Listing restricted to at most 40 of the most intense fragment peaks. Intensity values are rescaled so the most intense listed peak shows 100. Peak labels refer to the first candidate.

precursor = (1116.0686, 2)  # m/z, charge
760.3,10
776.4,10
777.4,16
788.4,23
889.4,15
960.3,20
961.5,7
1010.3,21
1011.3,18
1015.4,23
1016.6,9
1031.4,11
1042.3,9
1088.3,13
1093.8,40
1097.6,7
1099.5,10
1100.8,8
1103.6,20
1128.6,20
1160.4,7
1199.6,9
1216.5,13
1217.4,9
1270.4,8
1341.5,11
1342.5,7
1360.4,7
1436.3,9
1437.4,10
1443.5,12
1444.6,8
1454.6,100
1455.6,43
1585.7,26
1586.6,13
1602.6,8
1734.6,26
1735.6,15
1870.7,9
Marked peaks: 788.4 [y7], 1015.4 [y9 +NI], 1128.6 [y10 +I], 1454.6 [y13 +PTQ], 1585.7 [y14 +M], 1734.6 [y15 +C(+45.99)], 777.4 [b7], 1103.6 [b10 +PTQ], 1216.5 [b11 +I], 1443.5 [b13 +NI], 1870.7 [b17], 760.3 [b7-NH3], 1199.6 [b11-NH3], 1016.6 [y9 13C], 1217.4 [b11 13C], 1444.6 [b13 13C], 1455.6 [y13 13C], 1586.6 [y14 13C], 1735.6 [y15 13C]
Rank 1: VNVAIC(+45.99)MPTQINISNLIEGR, probability 0.90
Modified residues: methylthio (MMTS) blocking on C6
Formula: C94H163N27O29S3
Monoisotopic mass: 2230.1272 Da
Mass error: -2.0 ppm
Bond coverage: 7 of 19
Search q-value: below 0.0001
Taxon: Bemisia tabaci
Observed mass: 2230.123 Da

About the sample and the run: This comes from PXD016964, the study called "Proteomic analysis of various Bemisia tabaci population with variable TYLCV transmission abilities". Sample origin: Bemisia tabaci. Experimental condition: material: whole adult insects; medium: cotton seedlings. Proteolysis: trypsin. Mass spectrometer: LTQ Orbitrap Velos. Fragment m/z values are accurate only to about 0.5.